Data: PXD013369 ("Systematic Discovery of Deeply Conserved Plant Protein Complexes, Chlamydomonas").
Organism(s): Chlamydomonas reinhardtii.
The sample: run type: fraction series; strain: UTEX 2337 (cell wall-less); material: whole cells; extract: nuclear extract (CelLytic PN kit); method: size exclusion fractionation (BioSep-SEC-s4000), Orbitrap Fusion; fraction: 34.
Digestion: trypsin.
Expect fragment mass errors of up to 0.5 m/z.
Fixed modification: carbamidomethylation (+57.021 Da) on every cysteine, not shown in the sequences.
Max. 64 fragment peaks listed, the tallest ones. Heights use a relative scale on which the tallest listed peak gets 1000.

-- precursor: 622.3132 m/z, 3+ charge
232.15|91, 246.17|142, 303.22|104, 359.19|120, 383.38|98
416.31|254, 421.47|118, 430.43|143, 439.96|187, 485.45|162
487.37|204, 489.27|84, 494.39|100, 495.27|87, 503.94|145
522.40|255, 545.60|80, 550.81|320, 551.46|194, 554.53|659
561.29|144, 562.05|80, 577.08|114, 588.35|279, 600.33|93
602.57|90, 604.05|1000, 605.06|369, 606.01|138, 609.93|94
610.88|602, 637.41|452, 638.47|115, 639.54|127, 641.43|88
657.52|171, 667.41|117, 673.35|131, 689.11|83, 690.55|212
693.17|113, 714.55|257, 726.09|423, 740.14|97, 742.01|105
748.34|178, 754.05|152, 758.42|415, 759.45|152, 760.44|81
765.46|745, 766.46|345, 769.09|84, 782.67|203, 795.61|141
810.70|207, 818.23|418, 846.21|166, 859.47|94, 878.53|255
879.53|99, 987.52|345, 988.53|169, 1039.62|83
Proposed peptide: WAACVGLTQLQDYLAR
Certainty: very high, 99%
Chemical formula: C83H129N23O24S; Mass error: -6.6 ppm; Intensity explained: 55%; Protein: Argonaute-like protein (CHLRE_16g689647v5, A0A2K3CW87); Taxon: Chlamydomonas reinhardtii; Residues the ladder does not order: W1-A3
Interpreted peaks: [(246.17, "y2"), (359.19, "y3"), (383.38, "y6(2+)"), (430.43, "b8(2+)"), (439.96, "y7(2+)"), (485.45, "b9-H2O(2+)"), (489.27, "b4"), (494.39, "b9(2+)"), (503.94, "y8(2+)"), (522.40, "y4"), (545.60, "y9-H2O(2+)"), (550.81, "b10(2+)"), (554.53, "y9(2+)"), (588.35, "b5"), (610.88, "y10(2+)"), (637.41, "y5"), (638.47, "y5 iso1"), (639.54, "y11(2+)"), (689.11, "y12(2+)"), (754.05, "b13(2+)"), (758.42, "b7"), (759.45, "b7 iso1"), (765.46, "y6"), (766.46, "y6 iso1"), (769.09, "y13(2+)"), (810.70, "b14(2+)"), (846.21, "b15(2+)"), (859.47, "b8"), (878.53, "y7"), (879.53, "y7 iso1"), (987.52, "b9"), (988.53, "b9 iso1")]